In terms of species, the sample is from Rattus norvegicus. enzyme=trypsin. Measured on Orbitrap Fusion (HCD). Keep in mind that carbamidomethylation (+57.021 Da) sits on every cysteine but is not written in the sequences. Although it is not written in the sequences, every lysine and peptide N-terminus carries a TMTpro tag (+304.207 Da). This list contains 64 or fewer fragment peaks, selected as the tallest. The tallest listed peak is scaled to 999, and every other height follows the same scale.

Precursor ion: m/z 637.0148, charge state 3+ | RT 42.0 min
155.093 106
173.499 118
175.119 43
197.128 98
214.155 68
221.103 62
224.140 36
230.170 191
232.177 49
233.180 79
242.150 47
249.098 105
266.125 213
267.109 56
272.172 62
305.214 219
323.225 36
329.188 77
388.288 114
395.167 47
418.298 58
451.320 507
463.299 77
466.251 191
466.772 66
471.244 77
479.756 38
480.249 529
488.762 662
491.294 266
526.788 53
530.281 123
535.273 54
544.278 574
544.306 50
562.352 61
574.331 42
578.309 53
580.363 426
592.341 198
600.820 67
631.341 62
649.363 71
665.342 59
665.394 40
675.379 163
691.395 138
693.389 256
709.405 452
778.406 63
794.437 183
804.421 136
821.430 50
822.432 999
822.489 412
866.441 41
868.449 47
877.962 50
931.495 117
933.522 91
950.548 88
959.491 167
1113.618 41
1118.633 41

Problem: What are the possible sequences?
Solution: WTTEHQLEEK (99%)

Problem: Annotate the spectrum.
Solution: 822.432 = b4; 544.278 = b6++; 480.249 = b5++; 451.320 = y1; 709.405 = y3; 580.363 = y2; 822.489 = y4; 491.294 = b1; 693.389 = b3; 305.214 = whole tag; 266.125 = internal HQ; 592.341 = b2; 794.437 = a4; 959.491 = b5; 675.379 = b3-H2O; 691.395 = y3-H2O; 804.421 = b4-H2O; 931.495 = a5; 249.098 = internal EH-H2O; 933.522 = y5-NH3; 950.548 = y5; 471.244 = b5-H2O++; 463.299 = a1; 214.155 = internal QL-CO; 600.820 = b7++; 466.772 = y5-H2O++; 631.341 = parent-NH3+++; 562.352 = y2-H2O; 665.342 = b8++; 267.109 = internal EH; 535.273 = b6-H2O++; 544.306 = y6++; 395.167 = internal EHQ; 242.150 = internal QL; 574.331 = b2-H2O; 665.394 = a3

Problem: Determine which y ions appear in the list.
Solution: y1, y2, y3, y4, y5 and y6.

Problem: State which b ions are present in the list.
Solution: b1, b2, b3, b4, b5, b6, b7 and b8.

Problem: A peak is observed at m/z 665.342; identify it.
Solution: The ion observed at m/z 665.342 is b8++. It represents the first 8 residues (WTTEHQLE), charge 2+.